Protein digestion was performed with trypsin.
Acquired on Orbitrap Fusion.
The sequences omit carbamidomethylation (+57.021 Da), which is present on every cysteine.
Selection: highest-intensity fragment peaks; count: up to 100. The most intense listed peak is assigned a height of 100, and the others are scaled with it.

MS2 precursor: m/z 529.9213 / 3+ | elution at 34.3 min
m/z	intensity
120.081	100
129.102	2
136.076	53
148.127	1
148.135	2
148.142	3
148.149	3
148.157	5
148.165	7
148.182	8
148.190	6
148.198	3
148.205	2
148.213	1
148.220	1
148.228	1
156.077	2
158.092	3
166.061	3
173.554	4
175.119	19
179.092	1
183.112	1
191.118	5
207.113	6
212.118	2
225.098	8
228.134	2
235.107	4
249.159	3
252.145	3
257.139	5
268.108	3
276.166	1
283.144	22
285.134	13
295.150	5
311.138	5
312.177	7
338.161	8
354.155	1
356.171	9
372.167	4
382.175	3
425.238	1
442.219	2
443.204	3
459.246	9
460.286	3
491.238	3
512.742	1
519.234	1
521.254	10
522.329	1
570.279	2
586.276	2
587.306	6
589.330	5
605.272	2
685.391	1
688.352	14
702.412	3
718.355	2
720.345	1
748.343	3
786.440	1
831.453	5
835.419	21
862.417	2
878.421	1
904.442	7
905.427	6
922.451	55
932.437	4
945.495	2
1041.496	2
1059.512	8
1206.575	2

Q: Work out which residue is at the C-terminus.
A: Arginine, R.

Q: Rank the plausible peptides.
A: FYAFHSFTQFHR
Confidence: very strong, 99%

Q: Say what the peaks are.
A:
175.119	y1
312.177	y2
459.246	y3
587.306	y4
688.352	y5
835.419	y6
922.451	y7
1059.512	y8
1206.575	y9
311.138	b2
382.175	b3
158.092	y1-NH3
295.150	y2-NH3
442.219	y3-NH3
570.279	y4-NH3
904.442	y7-H2O
905.427	y7-NH3
1041.496	y8-H2O
521.254	y8-H2O(2+)
283.144	a2
207.113	int. YA-CO
225.098	int. HS
235.107	int. YA
257.139	int. FH-CO
285.134	int. FH
354.155	int. FHS-H2O
356.171	int. AFH
372.167	int. FHS
443.204	int. AFHS
519.234	int. YAFH
120.081	imm(F)
136.076	imm(Y)

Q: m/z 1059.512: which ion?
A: m/z 1059.512 = y8; the last 8 residues (HSFTQFHR), charge 1+.

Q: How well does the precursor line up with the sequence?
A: The computed m/z is 529.9212; the error is therefore +0.1 ppm.

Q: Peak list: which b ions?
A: b2 and b3.

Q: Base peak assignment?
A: The peak at m/z 120.081 comes from imm(F), that is, the immonium ion of phenylalanine.